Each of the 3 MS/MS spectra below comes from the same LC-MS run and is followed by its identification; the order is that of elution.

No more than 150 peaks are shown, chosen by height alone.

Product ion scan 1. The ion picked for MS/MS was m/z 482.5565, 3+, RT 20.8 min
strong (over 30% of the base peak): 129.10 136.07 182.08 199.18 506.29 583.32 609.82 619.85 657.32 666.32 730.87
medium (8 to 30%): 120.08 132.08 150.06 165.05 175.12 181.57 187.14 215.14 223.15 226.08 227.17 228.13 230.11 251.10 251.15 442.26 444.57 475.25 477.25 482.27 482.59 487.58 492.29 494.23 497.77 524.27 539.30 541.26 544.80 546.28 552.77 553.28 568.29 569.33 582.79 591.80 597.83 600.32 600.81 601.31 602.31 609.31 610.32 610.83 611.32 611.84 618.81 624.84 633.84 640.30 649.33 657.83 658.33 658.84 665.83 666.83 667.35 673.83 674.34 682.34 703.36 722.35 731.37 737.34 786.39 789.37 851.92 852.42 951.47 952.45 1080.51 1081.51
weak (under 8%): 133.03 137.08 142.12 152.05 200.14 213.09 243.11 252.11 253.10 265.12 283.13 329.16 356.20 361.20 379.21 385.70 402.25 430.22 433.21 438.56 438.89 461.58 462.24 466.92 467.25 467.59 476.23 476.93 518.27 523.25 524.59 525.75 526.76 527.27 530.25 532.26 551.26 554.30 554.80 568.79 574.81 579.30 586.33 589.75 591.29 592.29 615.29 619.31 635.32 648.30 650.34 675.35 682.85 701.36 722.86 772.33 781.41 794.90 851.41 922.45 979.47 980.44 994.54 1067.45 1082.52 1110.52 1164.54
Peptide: HLQDYDQARHY [99%]
Mods: none
Share of listed intensity explained: 15%
Source protein: Tetratricopeptide repeat protein 9C (TTC9C, Q8N5M4)
Annotation:
- imm. Y, 136.07
- imm. Y 13C, 137.08
- y1, 182.08
- a2, 223.15
- b2, 251.15
- b5²⁺, 329.16
- b3-H2O, 361.20
- b3, 379.21
- y3, 475.25
- b4-H2O, 476.23
- b4, 494.23
- y4, 546.28
- y9-NH3²⁺, 589.75
- y5-NH3, 657.32
- y5, 674.34
- b6, 772.33
- y6, 789.37
- y8, 1067.45

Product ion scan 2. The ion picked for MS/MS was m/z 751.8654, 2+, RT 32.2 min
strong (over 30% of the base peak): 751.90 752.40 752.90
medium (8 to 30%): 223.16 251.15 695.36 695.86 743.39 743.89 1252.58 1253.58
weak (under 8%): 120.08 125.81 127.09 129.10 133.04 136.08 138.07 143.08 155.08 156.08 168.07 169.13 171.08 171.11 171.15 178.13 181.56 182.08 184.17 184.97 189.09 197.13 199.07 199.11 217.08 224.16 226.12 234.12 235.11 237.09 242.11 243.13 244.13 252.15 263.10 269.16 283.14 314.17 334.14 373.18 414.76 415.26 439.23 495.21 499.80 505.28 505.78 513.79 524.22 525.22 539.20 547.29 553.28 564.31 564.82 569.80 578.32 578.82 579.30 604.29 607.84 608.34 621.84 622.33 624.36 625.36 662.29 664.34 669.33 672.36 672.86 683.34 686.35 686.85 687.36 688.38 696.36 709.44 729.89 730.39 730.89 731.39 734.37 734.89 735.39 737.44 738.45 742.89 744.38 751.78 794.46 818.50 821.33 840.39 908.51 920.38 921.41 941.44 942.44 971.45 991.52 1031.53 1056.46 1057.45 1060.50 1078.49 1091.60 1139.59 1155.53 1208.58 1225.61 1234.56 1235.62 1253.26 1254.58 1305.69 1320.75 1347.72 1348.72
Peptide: HLPVDTGTENRTY [99%]
Mods: none
Share of listed intensity explained: 22%
Source protein: Protein FAM168A (FAM168A, Q92567)
Annotation:
- imm. Y, 136.08
- y1, 182.08
- a2, 223.16
- a2 13C, 224.16
- b2, 251.15
- b2 13C, 252.15
- y3, 439.23
- y4, 553.28
- y12²⁺, 683.34
- y7, 840.39
- y8, 941.44
- y8 13C, 942.44
- y9, 1056.46
- y9 13C, 1057.45
- y10, 1155.53
- y11-H2O, 1234.56
- y11, 1252.58
- y11 13C, 1253.58
- y11 13C2, 1254.58

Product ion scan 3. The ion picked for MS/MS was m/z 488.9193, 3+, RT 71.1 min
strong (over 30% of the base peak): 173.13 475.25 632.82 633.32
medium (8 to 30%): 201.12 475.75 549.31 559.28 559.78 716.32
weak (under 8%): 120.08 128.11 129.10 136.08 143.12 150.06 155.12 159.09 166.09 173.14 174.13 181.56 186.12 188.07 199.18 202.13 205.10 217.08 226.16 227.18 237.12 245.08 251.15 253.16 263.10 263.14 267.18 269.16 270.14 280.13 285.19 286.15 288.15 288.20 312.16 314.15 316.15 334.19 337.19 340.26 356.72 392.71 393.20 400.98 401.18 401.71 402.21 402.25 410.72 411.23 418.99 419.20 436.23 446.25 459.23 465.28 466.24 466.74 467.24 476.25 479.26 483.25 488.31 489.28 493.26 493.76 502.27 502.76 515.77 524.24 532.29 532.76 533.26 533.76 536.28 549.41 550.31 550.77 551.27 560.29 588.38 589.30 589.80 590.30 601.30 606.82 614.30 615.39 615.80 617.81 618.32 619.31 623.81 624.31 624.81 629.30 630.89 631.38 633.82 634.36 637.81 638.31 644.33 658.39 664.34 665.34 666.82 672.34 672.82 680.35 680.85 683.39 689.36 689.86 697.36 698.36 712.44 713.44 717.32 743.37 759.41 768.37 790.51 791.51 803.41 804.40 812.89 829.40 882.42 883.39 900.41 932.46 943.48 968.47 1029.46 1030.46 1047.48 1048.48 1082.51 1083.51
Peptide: SLSIDERDLRNF [99%]
Mods: none
Share of listed intensity explained: 69%
Source protein: RNA-binding protein 12B (RBM12B, Q8IXT5)
Annotation:
- imm. F, 120.08
- y1, 166.09
- a2, 173.13
- a2 13C, 174.13
- b2, 201.12
- b2 13C, 202.13
- internal DE-CO, 217.08
- internal DE, 245.08
- y2-NH3, 263.10
- b3-H2O, 270.14
- y2, 280.13
- internal ER, 286.15
- b3, 288.15
- internal SID, 316.15
- y9³⁺, 393.20
- internal DER, 401.18
- y6²⁺, 410.72
- y6²⁺ 13C, 411.23
- y3-NH3, 419.20
- y3, 436.23
- y7-H2O²⁺, 466.24
- y7-H2O²⁺ 13C, 466.74
- y7²⁺, 475.25
- y7²⁺ 13C, 475.75
- y7²⁺ 13C2, 476.25
- y8-NH3²⁺, 524.24
- y4-NH3, 532.29
- y8²⁺, 532.76
- y8²⁺ 13C, 533.26
- y8²⁺ 13C2, 533.76
- y4, 549.31
- y9²⁺, 589.30
- y9²⁺ 13C, 589.80
- y9²⁺ 13C2, 590.30
- y10-H2O²⁺, 623.81
- y10-NH3²⁺, 624.31
- y10-NH3²⁺ 13C, 624.81
- y10²⁺, 632.82
- y10²⁺ 13C, 633.32
- y10²⁺ 13C2, 633.82
- y5, 664.34
- y5 13C, 665.34
- y11-H2O²⁺, 680.35
- y11-H2O²⁺ 13C, 680.85
- y11²⁺, 689.36
- y11²⁺ 13C, 689.86
- y6-NH3, 803.41
- y7-NH3, 932.46
- y8-NH3, 1047.48
- y8-NH3 13C, 1048.48

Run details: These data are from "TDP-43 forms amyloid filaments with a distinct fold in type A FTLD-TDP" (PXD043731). The sample derives from Homo sapiens. Sarkosyl-insoluble, pronase-treated TDP-43 filaments dissolved in HFIP, reduced, alkylated, chymotrypsin-digested, STAGE-tip fractionated; nanoLC C18 (HSS T3) on Orbitrap Eclipse, DDA HCD MS2. The proteins had been digested by chymotrypsin. The instrument in this experiment was Orbitrap Eclipse; ions were fragmented by HCD.